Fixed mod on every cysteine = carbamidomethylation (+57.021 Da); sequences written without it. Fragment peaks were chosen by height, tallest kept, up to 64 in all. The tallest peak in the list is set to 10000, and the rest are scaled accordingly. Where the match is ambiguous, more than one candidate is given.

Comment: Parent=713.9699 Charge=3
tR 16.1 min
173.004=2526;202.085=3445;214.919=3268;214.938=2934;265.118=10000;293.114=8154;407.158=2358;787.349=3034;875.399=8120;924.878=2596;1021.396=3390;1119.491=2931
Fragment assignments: a2 265.118, b2 293.114, b3 407.158, y12(2+) 787.349, y6 875.399, b8 1021.396, y8 1119.491
Assignment: YENCPKDNPM(ox)YYCNKK - 90%
Calculated mass: 2138.8860 Da
Precursor mass error: +0.9 ppm
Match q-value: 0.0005
Taxon: Homo sapiens
Neutral mass: 2138.888 Da
Residues whose order the peaks leave open: Y1-E2, P5-N8, P9-M10, Y11-K16

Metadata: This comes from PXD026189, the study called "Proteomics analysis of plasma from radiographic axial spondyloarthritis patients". The origin of the sample is Homo sapiens. Sample conditions: material: depleted plasma; treatment: adalimumab; clinical group: axial spondyloarthritis, responder. The protease here was trypsin. Data were collected on Q Exactive HF.